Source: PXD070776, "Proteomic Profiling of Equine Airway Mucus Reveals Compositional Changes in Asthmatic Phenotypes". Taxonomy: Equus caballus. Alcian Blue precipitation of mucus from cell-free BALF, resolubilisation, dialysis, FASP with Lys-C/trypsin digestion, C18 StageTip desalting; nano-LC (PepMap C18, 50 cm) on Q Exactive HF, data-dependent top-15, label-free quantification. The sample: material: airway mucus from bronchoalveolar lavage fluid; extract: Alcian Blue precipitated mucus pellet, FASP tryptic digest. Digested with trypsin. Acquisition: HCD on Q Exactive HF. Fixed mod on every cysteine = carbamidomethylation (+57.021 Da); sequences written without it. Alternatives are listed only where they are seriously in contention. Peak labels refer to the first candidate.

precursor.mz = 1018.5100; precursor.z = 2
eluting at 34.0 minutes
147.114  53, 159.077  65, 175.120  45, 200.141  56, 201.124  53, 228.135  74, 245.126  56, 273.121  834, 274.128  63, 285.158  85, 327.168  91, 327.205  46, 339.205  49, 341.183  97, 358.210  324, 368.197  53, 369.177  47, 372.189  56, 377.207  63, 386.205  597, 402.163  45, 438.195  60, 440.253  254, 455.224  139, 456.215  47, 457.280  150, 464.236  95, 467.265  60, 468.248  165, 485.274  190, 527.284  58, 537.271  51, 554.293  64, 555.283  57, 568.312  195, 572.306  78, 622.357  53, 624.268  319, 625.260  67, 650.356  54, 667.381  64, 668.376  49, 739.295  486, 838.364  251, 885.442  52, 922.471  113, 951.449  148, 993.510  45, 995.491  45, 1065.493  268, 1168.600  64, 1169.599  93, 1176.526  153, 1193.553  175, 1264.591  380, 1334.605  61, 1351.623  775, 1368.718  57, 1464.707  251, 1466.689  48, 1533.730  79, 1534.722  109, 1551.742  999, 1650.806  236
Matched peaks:
147.114  y1
159.077  b2
200.141  int NL-28
201.124  int SL
228.135  int NL
245.126  a3
273.121  b3
285.158  int GNL
327.205  int NLV
358.210  a4
368.197  b4-18
369.177  b4-17
377.207  y3
386.205  b4
457.280  a5
464.236  y4
467.265  b5-18
468.248  b5-17
485.274  b5
554.293  b6-18
555.283  b6-17
572.306  b6
624.268  y5
667.381  b7-18
739.295  y6
838.364  y7
951.449  y8
1065.493  y9
1176.526  y10-17
1193.553  y10
1264.591  y11
1334.605  y12-17
1351.623  y12
1464.707  y13
1533.730  y14-18
1534.722  y14-17
1551.742  y14
1650.806  y15
Possible identities:
1. TGNLVSLSAQNLVDCSTEK (confident, 99%)
Modifications: only the fixed ones | Formula: C83H142N24O33S | Precursor error: +8.0 ppm | Share of listed intensity explained: 80% | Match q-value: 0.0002 | Source protein: Cathepsin S (CTSS, F6VUW2) | Location: 157-175 | Protein's organism: Equus caballus | Measured neutral mass: 2035.005 Da